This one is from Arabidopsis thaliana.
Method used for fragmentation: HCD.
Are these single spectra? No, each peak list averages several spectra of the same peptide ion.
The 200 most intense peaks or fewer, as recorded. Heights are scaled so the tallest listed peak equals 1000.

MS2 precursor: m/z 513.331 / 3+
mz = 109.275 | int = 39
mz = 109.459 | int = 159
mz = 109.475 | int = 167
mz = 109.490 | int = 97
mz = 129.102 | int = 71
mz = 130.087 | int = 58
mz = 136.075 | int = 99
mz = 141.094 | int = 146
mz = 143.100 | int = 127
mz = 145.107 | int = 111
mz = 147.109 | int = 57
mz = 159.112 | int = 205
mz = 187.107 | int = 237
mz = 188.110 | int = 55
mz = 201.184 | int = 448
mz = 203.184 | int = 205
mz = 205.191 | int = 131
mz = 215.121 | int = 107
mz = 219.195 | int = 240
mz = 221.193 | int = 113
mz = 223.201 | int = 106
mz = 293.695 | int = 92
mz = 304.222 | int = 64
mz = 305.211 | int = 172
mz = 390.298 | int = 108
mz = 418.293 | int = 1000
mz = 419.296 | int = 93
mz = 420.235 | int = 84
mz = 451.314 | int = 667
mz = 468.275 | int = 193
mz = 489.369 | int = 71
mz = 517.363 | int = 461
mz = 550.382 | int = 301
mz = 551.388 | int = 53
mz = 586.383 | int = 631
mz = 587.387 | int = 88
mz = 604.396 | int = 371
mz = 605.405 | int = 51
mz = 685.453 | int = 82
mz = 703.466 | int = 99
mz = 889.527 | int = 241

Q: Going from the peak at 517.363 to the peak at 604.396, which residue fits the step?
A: Gap of 87.033 observed, consistent with residue mass 87.032 for serine (S).

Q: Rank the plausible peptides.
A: [iTRAQ8plex]-LVSVADVVK[iTRAQ8plex]
Probability correct: 0.99

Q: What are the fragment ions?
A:
internal VS-CO 159.112
internal VS 187.107
internal VS 13C 188.110
cleaved tag 305.211
a1 390.298
b1 418.293
b1 13C 419.296
y1 451.314
a2 489.369
b2 517.363
y2 550.382
y2 13C 551.388
b3-H2O 586.383
b3-H2O 13C 587.387
b3 604.396
b3 13C 605.405
b4-H2O 685.453
b4 703.466
b6 889.527

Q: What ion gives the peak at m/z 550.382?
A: The signal at m/z 550.382 is annotated y2: the last 2 residues (VK), charge 1+.

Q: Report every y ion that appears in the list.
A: y1 and y2.

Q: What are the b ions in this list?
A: b1, b2, b3, b4 and b6.

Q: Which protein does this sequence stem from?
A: Phosphoglucomutase, chloroplastic (PGMP, Q9SCY0), residues 472 to 480.